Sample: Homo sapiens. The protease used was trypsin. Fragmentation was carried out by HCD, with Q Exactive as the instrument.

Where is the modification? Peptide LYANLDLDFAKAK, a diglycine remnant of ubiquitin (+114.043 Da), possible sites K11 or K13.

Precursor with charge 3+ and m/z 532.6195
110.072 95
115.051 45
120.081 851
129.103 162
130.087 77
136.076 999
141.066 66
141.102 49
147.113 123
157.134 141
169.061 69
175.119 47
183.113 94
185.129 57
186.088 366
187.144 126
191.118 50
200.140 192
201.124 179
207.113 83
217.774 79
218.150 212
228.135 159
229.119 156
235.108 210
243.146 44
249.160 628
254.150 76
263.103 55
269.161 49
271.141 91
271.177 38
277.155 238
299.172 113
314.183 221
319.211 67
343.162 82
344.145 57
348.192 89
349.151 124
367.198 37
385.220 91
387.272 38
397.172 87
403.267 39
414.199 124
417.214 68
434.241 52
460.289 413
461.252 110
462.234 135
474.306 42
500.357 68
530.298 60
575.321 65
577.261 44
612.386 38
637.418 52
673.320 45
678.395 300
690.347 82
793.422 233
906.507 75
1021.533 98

Localization to K11 is in line with y1 at 147.113 and y2 at 218.150; localization to K13 is not. The answer is K11, corresponding to LYANLDLDFAK(gg)AK.

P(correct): 0.99
Peaks accounted for: 120.08 [imm. F], 129.10 [y1-18], 130.09 [y1-17], 136.08 [imm. Y], 147.11 [y1], 186.09 [internal-AN], 200.14 [y2-18], 201.12 [y2-17], 207.11 [internal-YA-28], 218.15 [y2], 228.14 [internal-NL], 229.12 [internal-LD], 235.11 [internal-YA], 249.16 [a2], 263.10 [internal-DF], 277.16 [b2], 299.17 [internal-ANL], 314.18 [internal-AK(gg)], 343.16 [internal-NLD], 344.15 [internal-DLD], 348.19 [b3], 349.15 [internal-YAN], 385.22 [internal-AK(gg)A], 414.20 [internal-ANLD], 434.24 [a4], 460.29 [y3], 461.25 [internal-FAK(gg)], 462.23 [b4], 575.32 [b5], 673.32 [b6-17], 678.40 [y5], 690.35 [b6], 793.42 [y6], 906.51 [y7], 1021.53 [y8]